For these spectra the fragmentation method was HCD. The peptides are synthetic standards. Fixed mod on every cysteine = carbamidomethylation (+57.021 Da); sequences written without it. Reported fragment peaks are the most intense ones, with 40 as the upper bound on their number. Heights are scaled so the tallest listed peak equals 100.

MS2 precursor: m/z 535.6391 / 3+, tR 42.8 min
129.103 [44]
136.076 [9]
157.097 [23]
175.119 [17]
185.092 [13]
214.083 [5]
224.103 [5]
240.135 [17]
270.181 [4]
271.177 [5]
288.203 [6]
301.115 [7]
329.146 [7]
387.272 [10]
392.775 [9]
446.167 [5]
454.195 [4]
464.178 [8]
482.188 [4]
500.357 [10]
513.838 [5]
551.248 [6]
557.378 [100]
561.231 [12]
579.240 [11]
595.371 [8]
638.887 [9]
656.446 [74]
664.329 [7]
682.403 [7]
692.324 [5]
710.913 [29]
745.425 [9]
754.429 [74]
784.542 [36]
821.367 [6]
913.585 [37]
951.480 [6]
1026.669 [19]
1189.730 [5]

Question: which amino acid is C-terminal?
R (arginine).

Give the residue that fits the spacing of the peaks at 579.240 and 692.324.
For a gap of 113.084, the match is leucine or isoleucine (L/I), with residue mass 113.084.

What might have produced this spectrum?
PSGSSYLEKVGLVLR, 99%

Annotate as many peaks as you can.
m/z 557.378: y5
m/z 656.446: y6
m/z 754.429: y14^2+
m/z 913.585: y8
m/z 784.542: y7
m/z 710.913: y13^2+
m/z 157.097: a2
m/z 1026.669: y9
m/z 175.119: y1
m/z 185.092: b2
m/z 561.231: b6-H2O
m/z 579.240: b6
m/z 500.357: y4
m/z 387.272: y3
m/z 638.887: y11^2+
m/z 136.076: imm. Y
m/z 745.425: y14-H2O^2+
m/z 392.775: y7^2+
m/z 595.371: y10^2+
m/z 682.403: y12^2+
m/z 664.329: a7
m/z 329.146: b4
m/z 821.367: b8
m/z 551.248: a6
m/z 288.203: y2
m/z 271.177: y2-NH3
m/z 513.838: y9^2+
m/z 692.324: b7
m/z 1189.730: y10
m/z 224.103: b3-H2O
m/z 270.181: int(VGL)

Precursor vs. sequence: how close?
m/z (calc) = 535.6384; error = +1.3 ppm.